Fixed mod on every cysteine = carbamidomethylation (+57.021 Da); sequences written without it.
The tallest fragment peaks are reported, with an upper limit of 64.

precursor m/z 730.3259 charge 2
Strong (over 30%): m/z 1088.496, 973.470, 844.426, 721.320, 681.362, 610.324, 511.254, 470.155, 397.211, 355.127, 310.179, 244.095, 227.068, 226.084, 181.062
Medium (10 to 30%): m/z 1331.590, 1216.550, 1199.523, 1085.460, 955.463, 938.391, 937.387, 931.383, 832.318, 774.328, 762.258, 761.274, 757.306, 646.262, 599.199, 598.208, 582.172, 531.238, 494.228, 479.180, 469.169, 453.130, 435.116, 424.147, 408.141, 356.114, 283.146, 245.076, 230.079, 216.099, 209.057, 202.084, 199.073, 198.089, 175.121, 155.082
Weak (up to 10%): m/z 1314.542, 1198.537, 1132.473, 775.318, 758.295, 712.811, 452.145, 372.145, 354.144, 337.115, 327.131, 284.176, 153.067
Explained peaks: 310.179 [y2 +YK]; 397.211 [y3 +S]; 511.254 [y4 +N]; 610.324 [y5 +V]; 681.362 [y6 +A]; 844.426 [y7 +Y]; 973.470 [y8 +E]; 1088.496 [y9 +D]; 1216.550 [y10 +Q]; 1331.590 [y11 +D]; 244.095 [b2 +QD]; 494.228 [y4-NH3]; 955.463 [y8-H2O]; 1198.537 [y10-H2O]; 1199.523 [y10-NH3]; 226.084 [b2-H2O]; 227.068 [b2-NH3]; 354.144 [b3-H2O]; 355.127 [b3-NH3]; 469.169 [b4-H2O]; 470.155 [b4-NH3]; 599.199 [b5-NH3]; 761.274 [b6-H2O]; 762.258 [b6-NH3]; 832.318 [b7-H2O]; 931.383 [b8-H2O]; 1132.473 [b10-H2O]; 216.099 [a2]; 721.320 [precursor-H2O++]; 202.084 [int NS]; 408.141 [int DEY]; 479.180 [int DEYA]
Best match: QDQDEYAVNSYK
Est. probability: 99%
Precursor mass error: +7.5 ppm
Matched intensity: 72%
Backbone bonds with an ion: 10 of 11
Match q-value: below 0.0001
Stretches of unproven order: Y11-K12

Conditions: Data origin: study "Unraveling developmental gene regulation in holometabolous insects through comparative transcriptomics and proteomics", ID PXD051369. Sample origin: Bombyx mori. Conditions of this sample: material: whole animal; time: egg, freshly laid (white); stage: egg. Protein digestion was performed with trypsin. The spectra come from Orbitrap Exploris 480, and fragmentation was by HCD.